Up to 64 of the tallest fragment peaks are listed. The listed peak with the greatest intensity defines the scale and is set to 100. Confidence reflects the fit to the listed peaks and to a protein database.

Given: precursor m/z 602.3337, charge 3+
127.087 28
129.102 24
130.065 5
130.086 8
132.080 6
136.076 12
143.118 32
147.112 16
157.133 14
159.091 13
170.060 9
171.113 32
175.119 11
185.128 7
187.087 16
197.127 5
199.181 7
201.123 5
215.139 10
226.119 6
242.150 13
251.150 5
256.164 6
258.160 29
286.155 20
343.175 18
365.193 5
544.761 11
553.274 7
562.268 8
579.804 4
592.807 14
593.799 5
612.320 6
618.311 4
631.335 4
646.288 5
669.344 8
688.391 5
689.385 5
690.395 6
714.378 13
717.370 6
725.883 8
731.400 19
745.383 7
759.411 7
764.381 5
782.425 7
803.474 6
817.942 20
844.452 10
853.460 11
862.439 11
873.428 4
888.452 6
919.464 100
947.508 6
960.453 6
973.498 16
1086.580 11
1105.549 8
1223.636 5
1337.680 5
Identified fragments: 147.112 y1 +K, 631.335 y5, 745.383 y6 +N, 844.452 y7 +V, 973.498 y8 +E, 1086.580 y9 +L, 1223.636 y10 +H, 612.320 y10++, 1337.680 y11 +N, 669.344 y11++, 725.883 y12++ +I, 782.425 y13++ +I, 817.942 y14++ +A, 853.460 y15++ +A, 171.113 b2 +VA, 242.150 b3 +A, 129.102 y1-H2O, 130.086 y1-NH3, 717.370 y12-NH3++, 143.118 a2, 256.164 int(AAI), 365.193 int(INH)
Rank 1: VAAIINHLEVNEQQVK (secure, 99%)
Monoisotopic mass: 1803.9843 Da; Matched intensity: 35%; Order not fixed by the main ion series: E12-V15

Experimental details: The biological source of the sample is Maribacter sp. MAR_2009_72. Experimental condition: strain: MAR_2009_72 (DSM 29384); material: cells; medium: HaHa_100V with 0.3 g/L casamino acids; treatment: galactose; dose: 2 g/L; time: harvest at OD600 0.25. The proteins were cleaved with trypsin. Instrument and fragmentation method: Q Exactive HF, HCD.